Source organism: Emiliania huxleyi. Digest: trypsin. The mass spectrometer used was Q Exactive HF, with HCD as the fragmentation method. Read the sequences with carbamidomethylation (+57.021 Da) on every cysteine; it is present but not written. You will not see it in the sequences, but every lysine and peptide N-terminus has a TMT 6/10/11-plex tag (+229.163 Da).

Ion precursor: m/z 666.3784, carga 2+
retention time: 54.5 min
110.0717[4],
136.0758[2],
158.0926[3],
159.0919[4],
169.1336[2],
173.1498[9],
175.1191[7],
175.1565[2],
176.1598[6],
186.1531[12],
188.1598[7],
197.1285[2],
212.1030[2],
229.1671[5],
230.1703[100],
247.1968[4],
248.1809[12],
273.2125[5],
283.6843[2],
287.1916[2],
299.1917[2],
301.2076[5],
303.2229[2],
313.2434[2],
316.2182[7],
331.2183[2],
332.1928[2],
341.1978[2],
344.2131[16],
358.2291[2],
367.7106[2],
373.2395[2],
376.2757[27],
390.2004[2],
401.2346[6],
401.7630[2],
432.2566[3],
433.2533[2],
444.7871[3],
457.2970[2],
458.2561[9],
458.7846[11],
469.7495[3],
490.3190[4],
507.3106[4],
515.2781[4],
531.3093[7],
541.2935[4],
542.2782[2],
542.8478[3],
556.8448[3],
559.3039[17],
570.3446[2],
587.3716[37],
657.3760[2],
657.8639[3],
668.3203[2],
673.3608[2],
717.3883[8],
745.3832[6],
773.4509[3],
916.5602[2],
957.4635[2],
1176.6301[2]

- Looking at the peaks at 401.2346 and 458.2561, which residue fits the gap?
  Gap 57.0215: glycine (G), residue mass 57.0215.

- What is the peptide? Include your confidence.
  NGGTWPNK
Probability correct: 99%
Other possibilities: none

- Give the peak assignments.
  376.2757 [y1] | 490.3190 [y2] | 587.3716 [y3] | 773.4509 [y4] | 344.2131 [b1] | 401.2346 [b2] | 458.2561 [b3] | 559.3039 [b4] | 745.3832 [b5] | 570.3446 [y3-17] | 541.2935 [b4-18] | 542.2782 [b4-17] | 316.2182 [a1] | 373.2395 [a2] | 531.3093 [a4] | 717.3883 [a5] | 657.3760 [p-18^2] | 657.8639 [p-17^2] | 159.0919 [immonium W] | 230.1703 [whole tag]

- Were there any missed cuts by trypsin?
  No missed cleavages.